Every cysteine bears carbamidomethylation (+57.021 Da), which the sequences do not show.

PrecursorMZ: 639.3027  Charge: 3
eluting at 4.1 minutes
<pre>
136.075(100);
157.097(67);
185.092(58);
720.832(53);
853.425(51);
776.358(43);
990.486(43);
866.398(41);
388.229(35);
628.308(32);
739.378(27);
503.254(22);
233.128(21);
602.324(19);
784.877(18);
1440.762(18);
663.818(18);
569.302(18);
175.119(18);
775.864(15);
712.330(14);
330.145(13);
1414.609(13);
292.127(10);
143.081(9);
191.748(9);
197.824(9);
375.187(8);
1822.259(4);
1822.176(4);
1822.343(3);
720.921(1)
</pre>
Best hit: SPYQNAAGHHNHVDVNR, probability 99%
Molecular formula: C80H118N30O26 | Calculated monoisotopic mass: 1914.8834 Da | Precursor mass error: +1.5 ppm | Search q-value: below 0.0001 | From protein: RRM domain-containing protein (SMACR_08082, A0A8S8ZRM0) | Residues: 491-507 | Species: Sordaria macrospora | Order taken from the database: S1-P2, A7-H9, V15-N16
Peak labels:
175.119: y1
388.229: y3
503.254: y4
602.324: y5
739.378: y6
853.425: y7
990.486: y8
628.308: y11^2
663.818: y12^2
720.832: y13^2
784.877: y14^2
866.398: y15^2
185.092: b2
712.330: y13-17^2
775.864: y14-18^2
776.358: y14-17^2
330.145: b3-18
157.097: a2
143.081: int. AA
292.127: int. YQ
136.075: imm Y

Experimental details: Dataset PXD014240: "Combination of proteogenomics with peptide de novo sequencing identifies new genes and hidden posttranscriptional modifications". Taxonomy: Sordaria macrospora. Recorded for this sample: strain: R19027 (wild type); genotype: wild type; genome: PRJNA391581; material: mycelium; time: 7 days; medium: BMM liquid medium; method: trypsin digestion, pH 8. Digestion was done with trypsin.